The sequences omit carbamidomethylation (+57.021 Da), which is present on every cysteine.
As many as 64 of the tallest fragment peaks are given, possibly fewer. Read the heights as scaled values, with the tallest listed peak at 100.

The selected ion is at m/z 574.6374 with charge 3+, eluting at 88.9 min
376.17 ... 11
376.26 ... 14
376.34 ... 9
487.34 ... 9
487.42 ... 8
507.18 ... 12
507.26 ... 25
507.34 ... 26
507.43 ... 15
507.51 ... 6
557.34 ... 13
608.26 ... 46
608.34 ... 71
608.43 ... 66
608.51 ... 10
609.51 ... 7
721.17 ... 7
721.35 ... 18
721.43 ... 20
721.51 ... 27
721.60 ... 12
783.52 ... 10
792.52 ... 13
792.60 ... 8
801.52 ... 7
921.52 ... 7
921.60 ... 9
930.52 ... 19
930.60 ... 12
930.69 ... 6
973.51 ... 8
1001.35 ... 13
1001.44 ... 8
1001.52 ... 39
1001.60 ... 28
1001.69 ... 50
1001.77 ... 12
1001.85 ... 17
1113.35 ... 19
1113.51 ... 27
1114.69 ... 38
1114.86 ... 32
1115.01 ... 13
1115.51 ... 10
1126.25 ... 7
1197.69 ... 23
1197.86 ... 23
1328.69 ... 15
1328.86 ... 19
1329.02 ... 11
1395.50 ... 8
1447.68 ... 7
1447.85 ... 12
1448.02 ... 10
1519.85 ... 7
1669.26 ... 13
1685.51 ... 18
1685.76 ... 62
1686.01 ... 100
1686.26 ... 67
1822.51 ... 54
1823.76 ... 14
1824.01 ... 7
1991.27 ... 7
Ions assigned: y5 at 608.34, b10 at 1001.69, b11 at 1114.69, y6 at 721.51, y4 at 507.34, b12-H2O at 1197.69, b9 at 930.52, b13-H2O at 1328.69, y3 at 376.26, y7 at 792.52, b14 at 1447.85, b8-H2O at 783.52, y8 at 921.60, b8 at 801.52
Suggested sequence: IGTLSETVEAITMTQK
Confidence in the match: 90%
Chemical formula: C73H128N18O27S
Theoretical neutral mass: 1720.8917 Da
Error: -0.8 ppm
Intensity explained: 25%
Source protein: Enolase (eno, Q6MTZ2)
Protein positions: 364-379
Measured neutral mass: 1720.890 Da
Termini: one end was not made by the enzyme
Residues whose order the peaks leave open: I1-V8, Q15-K16

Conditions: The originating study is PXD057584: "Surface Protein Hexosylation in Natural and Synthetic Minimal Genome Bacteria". The study covers Mycoplasmoides genitalium G37 and Mycoplasma mycoides subsp. capri str. GM12. Experimental condition: strain: JCVI-Syn3A; material: membrane-enriched cell fraction; genotype: synthetic minimal genome; medium: SP4 medium with 3 mg/mL maltose; time: stationary phase; extract: trypsin/Lys-C digest, C18 cleanup. The protease here was trypsin. Instrument for these spectra: LTQ Orbitrap Velos Pro. The fragment scans are low resolution (about ±0.5 m/z).